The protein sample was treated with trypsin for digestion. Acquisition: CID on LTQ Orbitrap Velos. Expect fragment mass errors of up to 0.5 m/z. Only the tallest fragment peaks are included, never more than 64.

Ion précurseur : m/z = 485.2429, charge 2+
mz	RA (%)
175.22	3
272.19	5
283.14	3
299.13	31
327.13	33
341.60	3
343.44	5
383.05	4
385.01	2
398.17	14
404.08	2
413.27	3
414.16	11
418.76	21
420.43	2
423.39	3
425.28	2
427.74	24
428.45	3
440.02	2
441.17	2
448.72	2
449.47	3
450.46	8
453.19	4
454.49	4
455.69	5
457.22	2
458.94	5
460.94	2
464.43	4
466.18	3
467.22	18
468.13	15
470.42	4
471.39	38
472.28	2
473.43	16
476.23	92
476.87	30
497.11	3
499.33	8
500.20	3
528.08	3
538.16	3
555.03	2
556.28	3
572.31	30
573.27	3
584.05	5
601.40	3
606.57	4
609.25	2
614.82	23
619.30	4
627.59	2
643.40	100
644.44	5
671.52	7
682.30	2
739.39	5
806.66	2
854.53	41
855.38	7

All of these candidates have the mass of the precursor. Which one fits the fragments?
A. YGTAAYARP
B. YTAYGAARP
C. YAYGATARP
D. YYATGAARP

Option D.

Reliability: near certain
Peaks accounted for: 272.19 is y2, 414.16 is y4, 471.39 is y5, 572.31 is y6, 643.40 is y7, 327.13 is b2, 398.17 is b3, 499.33 is b4, 556.28 is b5, 854.53 is b8, 427.74 is b8++, 538.16 is b5-H2O, 609.25 is b6-H2O, 418.76 is b8-H2O++, 299.13 is a2, 476.23 is parent-H2O++, 472.28 is y5 13C, 500.20 is b4 13C, 573.27 is y6 13C, 644.44 is y7 13C, 855.38 is b8 13C